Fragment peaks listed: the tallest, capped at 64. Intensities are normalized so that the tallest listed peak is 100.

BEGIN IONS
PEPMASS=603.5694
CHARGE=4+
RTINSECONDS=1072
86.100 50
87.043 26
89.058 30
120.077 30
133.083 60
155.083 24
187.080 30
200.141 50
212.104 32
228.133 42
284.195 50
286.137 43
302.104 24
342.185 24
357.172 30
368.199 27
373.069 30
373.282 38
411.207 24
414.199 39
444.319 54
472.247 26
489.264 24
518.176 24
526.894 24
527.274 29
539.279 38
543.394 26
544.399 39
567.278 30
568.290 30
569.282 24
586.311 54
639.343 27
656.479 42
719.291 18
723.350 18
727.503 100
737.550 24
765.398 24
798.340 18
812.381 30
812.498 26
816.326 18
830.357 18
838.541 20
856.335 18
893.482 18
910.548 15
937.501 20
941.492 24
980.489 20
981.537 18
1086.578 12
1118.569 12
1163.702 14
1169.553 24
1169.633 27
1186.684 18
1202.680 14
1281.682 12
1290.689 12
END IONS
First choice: (+57.02)-GLGEIGVEQVDADDTQALVALIK
Estimated confidence: unlikely, 30%
Observed mass: 2410.248 Da
Assignments:
* 200.141 = a2
* 228.133 = b2
* 284.195 = ALV internal
* 373.282 = y3
* 414.199 = b4
* 444.319 = y4
* 527.274 = b5
* 543.394 = y5
* 656.479 = y6
* 727.503 = y7
* 838.541 = y8-NH3
* 1169.633 = y11-NH3
* 1186.684 = y11

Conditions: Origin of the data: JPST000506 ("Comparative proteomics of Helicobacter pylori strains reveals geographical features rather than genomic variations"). Sample details: organism: Helicobacter pylori. Digest: trypsin.